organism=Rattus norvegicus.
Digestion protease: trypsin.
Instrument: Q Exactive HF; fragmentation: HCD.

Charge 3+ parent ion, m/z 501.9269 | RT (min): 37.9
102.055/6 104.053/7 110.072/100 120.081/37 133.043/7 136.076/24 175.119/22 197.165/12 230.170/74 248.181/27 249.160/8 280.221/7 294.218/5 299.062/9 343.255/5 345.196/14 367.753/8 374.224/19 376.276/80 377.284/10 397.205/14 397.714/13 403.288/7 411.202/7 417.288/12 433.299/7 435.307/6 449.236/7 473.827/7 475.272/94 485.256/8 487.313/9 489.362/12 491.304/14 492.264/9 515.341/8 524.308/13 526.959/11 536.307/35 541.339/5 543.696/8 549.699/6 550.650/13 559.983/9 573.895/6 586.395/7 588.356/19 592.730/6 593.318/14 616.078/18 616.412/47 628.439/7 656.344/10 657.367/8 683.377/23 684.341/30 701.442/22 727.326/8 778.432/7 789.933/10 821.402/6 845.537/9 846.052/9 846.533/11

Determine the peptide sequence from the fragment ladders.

The precursor, m/z 501.9269 with charge state 3+, has neutral mass 1502.759 Da.

Stepping through the y ions from the C-terminus, beginning from water plus a proton (19.018):
y1 376.276: +357.258 = K(+229.16)
y2 536.307: +160.031 = C(+57.02)
y3 683.377: +147.070 = F
Step from the last y ion to MH+: 820.39 = residues not identified by this step

With a proton (1.007) as the starting point, the b ladder from the N-terminus reads:
b2 524.308: +523.301 = perhaps F + F, after taking off the terminal +229.16
b3 684.341: +160.033 = C(+57.02)
b4 821.402: +137.061 = H
MH+ minus water minus the last b ion: 664.35 = residues not identified by this step

Result: <gap 523.301>C[Carbamidomethyl]HFC[Carbamidomethyl]K[TMT6plex], incomplete where a mass is shown.

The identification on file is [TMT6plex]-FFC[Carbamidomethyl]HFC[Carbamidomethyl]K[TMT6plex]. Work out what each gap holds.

[TMT6plex]-FF accounts for the 523.301 gap (calc. 523.300).
Total: 1502.757 Da calculated, 1502.759 Da from the precursor.

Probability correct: 0.99
Explained peaks: y1+ 376.276, y2+ 536.307, y3+ 683.377, b2+ 524.308, b3+ 684.341, b4+ 821.402, b4++ 411.202, a3+ 656.344, imm(H) 110.072, imm(F) 120.081, imm(C(cam)) 133.043, cleaved tag 230.170